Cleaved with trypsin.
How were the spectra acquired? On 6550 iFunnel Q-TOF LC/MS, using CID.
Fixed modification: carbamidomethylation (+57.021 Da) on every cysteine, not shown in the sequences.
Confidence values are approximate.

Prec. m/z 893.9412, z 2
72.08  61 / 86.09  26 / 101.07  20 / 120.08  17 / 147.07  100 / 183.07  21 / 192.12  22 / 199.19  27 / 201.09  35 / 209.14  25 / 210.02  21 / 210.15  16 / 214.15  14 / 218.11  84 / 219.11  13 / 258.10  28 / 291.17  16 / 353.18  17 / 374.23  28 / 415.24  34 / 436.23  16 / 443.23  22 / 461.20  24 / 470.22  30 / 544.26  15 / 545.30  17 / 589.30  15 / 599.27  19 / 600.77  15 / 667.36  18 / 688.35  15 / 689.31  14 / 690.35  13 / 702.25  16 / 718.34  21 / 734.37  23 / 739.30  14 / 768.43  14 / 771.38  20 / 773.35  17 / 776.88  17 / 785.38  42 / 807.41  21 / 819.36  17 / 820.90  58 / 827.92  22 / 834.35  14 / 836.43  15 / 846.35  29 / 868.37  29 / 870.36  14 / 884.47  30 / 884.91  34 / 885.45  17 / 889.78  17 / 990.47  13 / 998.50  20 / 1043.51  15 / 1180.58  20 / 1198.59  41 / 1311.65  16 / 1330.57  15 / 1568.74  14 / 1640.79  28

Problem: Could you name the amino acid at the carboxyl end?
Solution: Glutamine, symbol Q.

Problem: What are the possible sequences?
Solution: FAEQLEANPVYHGLAQ - confident, 99%

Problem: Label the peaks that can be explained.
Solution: immonium V 72.08; immonium L/I 86.09; immonium Q 101.07; immonium F 120.08; y1+ 147.07; y2-NH3+ 201.09; y2+ 218.11; b2+ 219.11; b5+ 589.30; y6+ 688.35; b6+ 718.34; b14-NH3++ 776.88; b14++ 785.38; b15++ 820.90; y8+ 884.47; y9+ 998.50; y11-H2O+ 1180.58; y11+ 1198.59; y12+ 1311.65; y14+ 1568.74; b15+ 1640.79